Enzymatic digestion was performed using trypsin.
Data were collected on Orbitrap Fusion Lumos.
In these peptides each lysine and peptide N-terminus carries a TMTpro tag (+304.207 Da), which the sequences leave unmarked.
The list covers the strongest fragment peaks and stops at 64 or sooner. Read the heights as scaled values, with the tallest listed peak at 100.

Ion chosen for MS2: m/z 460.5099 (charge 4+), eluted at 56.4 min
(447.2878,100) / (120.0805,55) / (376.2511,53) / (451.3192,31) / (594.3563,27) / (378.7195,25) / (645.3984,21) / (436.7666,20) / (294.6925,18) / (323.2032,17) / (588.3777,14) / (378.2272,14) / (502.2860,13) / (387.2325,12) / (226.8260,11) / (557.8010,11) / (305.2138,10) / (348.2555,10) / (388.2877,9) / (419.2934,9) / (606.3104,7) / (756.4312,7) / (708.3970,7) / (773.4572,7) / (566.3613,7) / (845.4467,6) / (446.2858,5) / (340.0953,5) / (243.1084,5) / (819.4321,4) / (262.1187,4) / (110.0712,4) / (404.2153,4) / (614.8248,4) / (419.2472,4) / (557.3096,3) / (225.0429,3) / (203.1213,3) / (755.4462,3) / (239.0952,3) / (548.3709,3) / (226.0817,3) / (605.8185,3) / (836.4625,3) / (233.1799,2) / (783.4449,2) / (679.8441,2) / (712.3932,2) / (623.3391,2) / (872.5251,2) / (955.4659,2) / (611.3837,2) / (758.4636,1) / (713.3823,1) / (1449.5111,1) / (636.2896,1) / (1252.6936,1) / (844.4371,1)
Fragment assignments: 451.3192 -> y1 +K, 588.3777 -> y2 +H, 294.6925 -> y2++, 645.3984 -> y3 +G, 323.2032 -> y3++, 773.4572 -> y4 +Q, 387.2325 -> y4++, 872.5251 -> y5 +V, 436.7666 -> y5++, 502.2860 -> y6++ +M, 623.3391 -> y8++ +NQ, 376.2511 -> b1 +A, 447.2878 -> b2 +A, 594.3563 -> b3 +F, 708.3970 -> b4 +N, 836.4625 -> b5 +Q, 755.4462 -> y4-H2O, 756.4312 -> y4-NH3, 378.7195 -> y4-NH3++, 557.8010 -> y7-NH3++, 614.8248 -> y8-NH3++, 819.4321 -> b5-NH3, 348.2555 -> a1, 419.2934 -> a2, 566.3613 -> a3, 243.1084 -> internal-NQ, 262.1187 -> internal-FN, 110.0712 -> imm. H, 120.0805 -> imm. F, 305.2138 -> cleaved tag
Suggested sequence: AAFNQMVQGHK
Confidence: very strong
Mods: only the fixed ones; Theoretical neutral mass: 1838.0118 Da; Precursor mass error: -0.7 ppm; Order taken from the database: none